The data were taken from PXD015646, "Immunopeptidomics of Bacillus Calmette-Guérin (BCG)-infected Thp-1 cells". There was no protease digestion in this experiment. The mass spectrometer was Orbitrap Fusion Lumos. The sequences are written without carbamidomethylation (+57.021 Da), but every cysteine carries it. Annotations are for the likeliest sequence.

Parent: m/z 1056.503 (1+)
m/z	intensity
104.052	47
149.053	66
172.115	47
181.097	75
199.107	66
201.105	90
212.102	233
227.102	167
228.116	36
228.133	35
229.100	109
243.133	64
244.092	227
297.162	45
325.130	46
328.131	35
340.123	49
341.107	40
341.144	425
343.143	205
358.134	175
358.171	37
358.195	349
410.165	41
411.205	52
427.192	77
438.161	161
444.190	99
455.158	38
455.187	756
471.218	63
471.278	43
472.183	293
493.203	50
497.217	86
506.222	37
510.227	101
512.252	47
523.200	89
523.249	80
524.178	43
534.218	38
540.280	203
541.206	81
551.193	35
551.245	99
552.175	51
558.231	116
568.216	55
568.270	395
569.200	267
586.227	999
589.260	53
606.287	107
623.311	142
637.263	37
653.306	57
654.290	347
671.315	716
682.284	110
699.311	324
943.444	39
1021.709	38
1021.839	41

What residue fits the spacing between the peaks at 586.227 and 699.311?
The two peaks differ by 113.084; this matches leucine or isoleucine (L/I), residue mass 113.084.

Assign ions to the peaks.
b5 (586.227), PNEN internal (455.187), a6 (671.315), PNE internal (341.144), PNENI internal (568.270), y3 (358.195), b6 (699.311), b4 (472.183), b5-NH3 (569.200), b3 (343.143), NEN internal (358.134), a5 (558.231), b6-NH3 (682.284), b2 (229.100), a4 (444.190), a2 (201.105), y2-H2O (243.133), NENI internal (471.218), b5-H2O (568.216), NEN-H2O internal (340.123), Imm-M (104.052), y4 (471.278), b4-NH3 (455.158)

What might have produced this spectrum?
MPNENIPEL
Assignment confidence: 0.99

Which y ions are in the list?
y3 and y4.

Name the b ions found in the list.
b2, b3, b4, b5 and b6.

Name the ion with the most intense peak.
Peak m/z 586.227 -> b5: the first 5 residues (MPNEN), charge 1+.